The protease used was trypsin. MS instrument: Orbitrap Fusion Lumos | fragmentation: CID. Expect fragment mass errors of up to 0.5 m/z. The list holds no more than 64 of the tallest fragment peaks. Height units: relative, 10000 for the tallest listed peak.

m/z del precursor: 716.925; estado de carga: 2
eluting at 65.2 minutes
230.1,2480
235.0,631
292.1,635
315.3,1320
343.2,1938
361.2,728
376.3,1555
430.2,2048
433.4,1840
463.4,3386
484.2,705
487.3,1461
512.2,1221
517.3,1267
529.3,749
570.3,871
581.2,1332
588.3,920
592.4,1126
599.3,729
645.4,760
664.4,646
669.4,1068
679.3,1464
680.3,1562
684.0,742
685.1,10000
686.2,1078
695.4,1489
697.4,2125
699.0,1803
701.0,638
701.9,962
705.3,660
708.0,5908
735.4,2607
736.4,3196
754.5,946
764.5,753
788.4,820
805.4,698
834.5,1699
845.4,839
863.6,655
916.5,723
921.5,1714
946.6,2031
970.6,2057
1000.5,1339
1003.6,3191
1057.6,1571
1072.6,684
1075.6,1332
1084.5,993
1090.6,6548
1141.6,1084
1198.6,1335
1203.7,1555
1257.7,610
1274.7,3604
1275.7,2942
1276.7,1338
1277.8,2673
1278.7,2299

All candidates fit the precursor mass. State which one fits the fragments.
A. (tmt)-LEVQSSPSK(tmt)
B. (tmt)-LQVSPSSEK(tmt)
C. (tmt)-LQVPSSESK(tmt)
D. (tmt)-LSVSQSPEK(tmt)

Choice C, (tmt)-LQVPSSESK(tmt).

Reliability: high, 99%
Peak assignments: 376.3 -> y1, 463.4 -> y2, 592.4 -> y3, 679.3 -> y4, 863.6 -> y6, 1090.6 -> y8, 343.2 -> b1, 570.3 -> b3, 754.5 -> b5, 970.6 -> b7, 1057.6 -> b8, 1072.6 -> y8-18, 736.4 -> b5-18, 315.3 -> a1, 708.0 -> prec-18^2